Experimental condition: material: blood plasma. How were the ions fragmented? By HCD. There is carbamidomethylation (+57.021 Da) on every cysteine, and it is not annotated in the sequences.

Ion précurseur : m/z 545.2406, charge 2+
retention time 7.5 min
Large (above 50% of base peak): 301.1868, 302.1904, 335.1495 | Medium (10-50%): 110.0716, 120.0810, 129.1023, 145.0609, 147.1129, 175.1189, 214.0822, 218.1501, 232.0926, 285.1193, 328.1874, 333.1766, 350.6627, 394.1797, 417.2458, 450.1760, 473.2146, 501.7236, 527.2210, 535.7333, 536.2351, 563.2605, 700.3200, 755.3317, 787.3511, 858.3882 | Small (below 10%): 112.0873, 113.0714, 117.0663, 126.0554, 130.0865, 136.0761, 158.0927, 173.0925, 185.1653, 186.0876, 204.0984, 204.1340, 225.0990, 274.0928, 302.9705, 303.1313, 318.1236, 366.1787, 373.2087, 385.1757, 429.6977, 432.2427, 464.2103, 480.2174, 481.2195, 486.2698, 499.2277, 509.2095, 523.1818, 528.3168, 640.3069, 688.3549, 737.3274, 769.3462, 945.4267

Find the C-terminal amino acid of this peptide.
That is arginine (R).

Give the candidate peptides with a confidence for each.
#1 SGSASHIDCR (very high, 99%)

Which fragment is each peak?
immonium H	110.0716
immonium R-NH3	112.0873
a(2)	117.0663
b(2)	145.0609
y(1)-NH3	158.0927
y(1)	175.1189
a(3)	204.0984
b(3)-H2O	214.0822
internal SH	225.0990
b(3)	232.0926
b(4)-H2O	285.1193
b(4)	303.1313
y(2)-NH3	318.1236
y(2)	335.1495
y(5) 2+	350.6627
internal HID	366.1787
y(6)-H2O 2+	385.1757
y(6) 2+	394.1797
y(7) 2+	429.6977
y(3)	450.1760
y(8)-H2O 2+	464.2103
y(8) 2+	473.2146
a(6)	499.2277
y(9) 2+	501.7236
b(6)-H2O	509.2095
b(6)	527.2210
p-H2O 2+	536.2351
y(4)	563.2605
b(7)	640.3069
y(5)	700.3200
b(8)-H2O	737.3274
b(8)	755.3317
y(6)-H2O	769.3462
y(6)	787.3511
y(7)	858.3882
y(8)	945.4267